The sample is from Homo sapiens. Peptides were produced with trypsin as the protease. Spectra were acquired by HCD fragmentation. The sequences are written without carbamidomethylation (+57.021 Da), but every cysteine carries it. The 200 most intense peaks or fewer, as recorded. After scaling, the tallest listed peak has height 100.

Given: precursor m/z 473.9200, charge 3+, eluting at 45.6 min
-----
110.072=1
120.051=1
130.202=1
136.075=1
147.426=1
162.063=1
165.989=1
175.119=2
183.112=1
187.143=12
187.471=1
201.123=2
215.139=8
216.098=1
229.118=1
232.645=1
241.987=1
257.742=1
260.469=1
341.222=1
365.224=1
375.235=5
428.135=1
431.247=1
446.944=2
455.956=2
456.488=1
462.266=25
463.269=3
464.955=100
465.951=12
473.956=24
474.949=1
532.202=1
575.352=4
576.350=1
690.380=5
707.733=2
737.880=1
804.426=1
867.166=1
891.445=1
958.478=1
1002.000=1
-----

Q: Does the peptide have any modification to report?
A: No, none.

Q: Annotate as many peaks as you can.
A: y_1 +R = 175.119 | y_3 +SL = 375.235 | y_4 +S = 462.266 | y_5 +L = 575.352 | y_6 +D = 690.380 | y_7 +N = 804.426 | y_8 +S = 891.445 | b_2 +TL = 215.139 | b_9 = 958.478 | a_2 = 187.143 | y_4 M+1 = 463.269

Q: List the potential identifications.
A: {"TLVSQSNDLSSLR": "99%"}

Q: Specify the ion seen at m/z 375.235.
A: The ion y_3 gives the peak at m/z 375.235; it corresponds to the last 3 residues (SLR), charge 1+.

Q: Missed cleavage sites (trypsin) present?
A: Zero missed sites.

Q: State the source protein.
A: Sperm acrosome-associated protein 9 (SPACA9, Q96E40), residues 102 to 114.